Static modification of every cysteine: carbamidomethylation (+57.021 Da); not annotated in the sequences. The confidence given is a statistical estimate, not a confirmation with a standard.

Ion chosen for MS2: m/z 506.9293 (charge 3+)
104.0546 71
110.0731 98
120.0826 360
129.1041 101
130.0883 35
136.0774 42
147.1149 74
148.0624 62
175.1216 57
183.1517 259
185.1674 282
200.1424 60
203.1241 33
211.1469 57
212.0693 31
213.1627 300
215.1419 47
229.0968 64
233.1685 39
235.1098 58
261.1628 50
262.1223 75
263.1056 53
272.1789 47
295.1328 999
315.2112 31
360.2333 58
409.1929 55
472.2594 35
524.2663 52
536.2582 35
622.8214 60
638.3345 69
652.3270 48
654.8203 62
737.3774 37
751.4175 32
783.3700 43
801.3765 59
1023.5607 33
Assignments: 147.11 (y1 +K); 536.26 (y5); 801.38 (y7 +HQ); 524.27 (y9++ +FV); 654.82 (y11++ +FN); 211.15 (b2 +PI); 472.26 (b4 +FN); 129.10 (y1-H2O); 130.09 (y1-NH3); 737.38 (y7-CH4SO); 622.82 (y11-CH4SO++); 183.15 (a2); 409.19 (FNF internal); 104.05 (immonium M); 110.07 (immonium H); 120.08 (immonium F)
Interpretation: PIFNFVHQANM[Oxidation]GK (confidence 85%)
Chemical formula: C69H103N19O18S
Precursor mass error: +13.9 ppm
Explained intensity: 36%
Bonds covered: 5 of 12
From protein: HAD family hydrolase (RAK27_16435, A0AAW9K8W1)
Residues whose order the peaks leave open: P1-I2, F3-N4, F5-V6, H7-Q8, A9-G12

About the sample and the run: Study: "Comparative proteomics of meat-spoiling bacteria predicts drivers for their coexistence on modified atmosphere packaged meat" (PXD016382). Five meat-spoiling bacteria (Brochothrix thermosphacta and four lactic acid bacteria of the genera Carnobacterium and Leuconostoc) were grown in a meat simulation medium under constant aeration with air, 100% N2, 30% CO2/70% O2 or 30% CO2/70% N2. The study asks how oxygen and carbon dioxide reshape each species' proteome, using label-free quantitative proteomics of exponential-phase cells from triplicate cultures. The enzyme used for digestion was trypsin. MS instrument: Q Exactive HF-X | fragmentation: HCD.